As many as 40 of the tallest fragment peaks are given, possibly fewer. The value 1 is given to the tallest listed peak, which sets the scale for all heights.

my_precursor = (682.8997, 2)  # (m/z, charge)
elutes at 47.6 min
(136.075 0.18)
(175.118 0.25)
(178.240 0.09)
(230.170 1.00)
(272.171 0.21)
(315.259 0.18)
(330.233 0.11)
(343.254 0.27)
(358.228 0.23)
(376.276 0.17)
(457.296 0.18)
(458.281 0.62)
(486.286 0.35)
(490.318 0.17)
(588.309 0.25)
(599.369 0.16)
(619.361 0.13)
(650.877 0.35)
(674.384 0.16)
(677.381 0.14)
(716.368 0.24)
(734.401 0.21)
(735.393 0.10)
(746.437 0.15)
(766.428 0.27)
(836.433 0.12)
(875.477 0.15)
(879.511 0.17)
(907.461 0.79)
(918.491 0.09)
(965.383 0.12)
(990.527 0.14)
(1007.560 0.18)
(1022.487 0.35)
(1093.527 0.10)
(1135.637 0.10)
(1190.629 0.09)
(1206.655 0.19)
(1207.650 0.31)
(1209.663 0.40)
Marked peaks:
y1 +K[TMT6plex]	376.276
y2 +N	490.318
y3 +E	619.361
y4 +F	766.428
y5 +I	879.511
y6 +Q	1007.560
b1 +[TMT6plex]-Q	358.228
b2 +Q	486.286
b3 +I	599.369
b4 +F	746.437
b5 +E	875.477
a1	330.233
prec-NH3^2+	674.384
cleaved tag	230.170
First choice: [TMT6plex]-QQIFENK[TMT6plex] [secure, 99%]
Mods: a TMT 6/10/11-plex tag on the N-terminus and a TMT 6/10/11-plex tag on K7 | Chemical formula: C56[13C]8H103N13[15N]2O17 | Precursor mass error: -1.2 ppm | Share of listed intensity explained: 36% | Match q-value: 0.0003 | Protein: non-specific serine/threonine protein kinase (SLK, A0ABI7VZE5) | Residues whose order the peaks leave open: none

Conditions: The sample was sourced from Felis catus. The sample: material: kidney cortex. The protein sample was treated with trypsin for digestion. Mass spectrometer: Orbitrap Fusion Lumos.